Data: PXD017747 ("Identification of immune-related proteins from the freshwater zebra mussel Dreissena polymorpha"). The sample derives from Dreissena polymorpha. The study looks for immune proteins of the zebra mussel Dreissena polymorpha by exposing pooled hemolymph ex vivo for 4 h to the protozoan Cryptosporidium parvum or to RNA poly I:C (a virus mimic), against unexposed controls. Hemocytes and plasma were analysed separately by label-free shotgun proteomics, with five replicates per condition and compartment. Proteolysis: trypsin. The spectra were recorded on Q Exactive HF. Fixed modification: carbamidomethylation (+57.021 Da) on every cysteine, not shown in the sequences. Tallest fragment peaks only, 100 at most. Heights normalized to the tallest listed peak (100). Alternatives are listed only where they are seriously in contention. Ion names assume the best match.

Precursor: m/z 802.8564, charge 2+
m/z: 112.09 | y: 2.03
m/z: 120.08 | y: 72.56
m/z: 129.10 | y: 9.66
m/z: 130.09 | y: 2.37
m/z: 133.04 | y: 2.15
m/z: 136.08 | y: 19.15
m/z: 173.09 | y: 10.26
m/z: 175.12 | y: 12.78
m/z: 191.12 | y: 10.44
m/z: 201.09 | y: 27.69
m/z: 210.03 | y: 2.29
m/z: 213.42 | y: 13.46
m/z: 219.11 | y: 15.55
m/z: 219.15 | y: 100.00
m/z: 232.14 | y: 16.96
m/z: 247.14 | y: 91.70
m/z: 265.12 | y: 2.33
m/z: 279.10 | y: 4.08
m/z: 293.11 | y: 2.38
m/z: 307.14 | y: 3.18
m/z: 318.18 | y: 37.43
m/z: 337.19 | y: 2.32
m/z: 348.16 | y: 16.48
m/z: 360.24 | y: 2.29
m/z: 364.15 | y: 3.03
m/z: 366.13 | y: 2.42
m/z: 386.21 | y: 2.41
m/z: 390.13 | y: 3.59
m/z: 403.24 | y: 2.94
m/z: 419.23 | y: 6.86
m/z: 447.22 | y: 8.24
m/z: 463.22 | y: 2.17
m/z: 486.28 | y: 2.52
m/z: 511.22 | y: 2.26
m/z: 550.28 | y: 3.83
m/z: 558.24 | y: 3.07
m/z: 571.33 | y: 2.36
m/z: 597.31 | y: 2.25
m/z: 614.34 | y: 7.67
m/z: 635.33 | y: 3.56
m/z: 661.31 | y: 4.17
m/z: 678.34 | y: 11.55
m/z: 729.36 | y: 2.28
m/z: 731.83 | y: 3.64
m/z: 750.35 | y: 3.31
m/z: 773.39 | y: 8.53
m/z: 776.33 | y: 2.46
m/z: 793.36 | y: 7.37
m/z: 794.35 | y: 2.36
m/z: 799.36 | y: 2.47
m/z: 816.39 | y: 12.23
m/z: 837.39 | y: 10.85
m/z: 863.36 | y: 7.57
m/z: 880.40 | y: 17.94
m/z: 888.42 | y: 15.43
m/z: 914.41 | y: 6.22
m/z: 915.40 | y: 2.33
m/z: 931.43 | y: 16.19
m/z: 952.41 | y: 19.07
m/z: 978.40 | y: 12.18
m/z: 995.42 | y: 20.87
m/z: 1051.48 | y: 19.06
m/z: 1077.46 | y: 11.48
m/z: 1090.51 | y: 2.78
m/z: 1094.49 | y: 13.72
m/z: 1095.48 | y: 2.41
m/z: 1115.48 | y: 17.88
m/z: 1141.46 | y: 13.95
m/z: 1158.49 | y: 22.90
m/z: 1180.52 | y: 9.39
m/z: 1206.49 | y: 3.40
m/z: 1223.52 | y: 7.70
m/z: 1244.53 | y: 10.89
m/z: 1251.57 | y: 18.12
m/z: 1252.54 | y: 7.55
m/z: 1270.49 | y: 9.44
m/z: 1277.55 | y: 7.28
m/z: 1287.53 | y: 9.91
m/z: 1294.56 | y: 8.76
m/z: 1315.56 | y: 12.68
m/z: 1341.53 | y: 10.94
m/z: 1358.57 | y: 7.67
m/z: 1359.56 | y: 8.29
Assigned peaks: [(112.09, "Imm-R-NH3"), (120.08, "Imm-F"), (136.08, "Imm-Y"), (173.09, "internal-AE-CO"), (175.12, "y_1"), (191.12, "internal-FA-CO"), (201.09, "internal-AE"), (219.11, "internal-FA"), (219.15, "a_2"), (232.14, "y_2"), (247.14, "b_2"), (265.12, "internal-EY-CO"), (279.10, "internal-YD"), (293.11, "internal-EY"), (318.18, "b_3"), (348.16, "internal-FAE"), (364.15, "internal-AEY"), (366.13, "internal-YDS"), (386.21, "y_3-NH3"), (403.24, "y_3"), (419.23, "a_4"), (447.22, "b_4"), (511.22, "internal-FAEY"), (550.28, "y_4"), (614.34, "y_5-CH4SO"), (661.31, "y_5-NH3"), (678.34, "y_5"), (776.33, "y_6-NH3"), (793.36, "y_6"), (794.35, "precursor-NH3 2+"), (816.39, "y_7-CH4SO"), (863.36, "y_7-NH3"), (880.40, "y_7"), (931.43, "y_8-CH4SO"), (978.40, "y_8-NH3"), (995.42, "y_8"), (1094.49, "y_9-CH4SO"), (1141.46, "y_9-NH3"), (1158.49, "y_9"), (1270.49, "y_10-NH3"), (1287.53, "y_10"), (1341.53, "y_11-NH3"), (1358.57, "y_11")]
Proposed peptide: VFAEYDSDQM[Oxidation]K[Carbamyl]GR, 90%
Mods: oxidation on M10 and carbamylation on K11 | Theoretical neutral mass: 1603.6937 Da | Mass error: +2.8 ppm | Share of listed intensity explained: 71% | Backbone bonds with an ion: 11 of 12 | Residues whose order the peaks leave open: V1-F2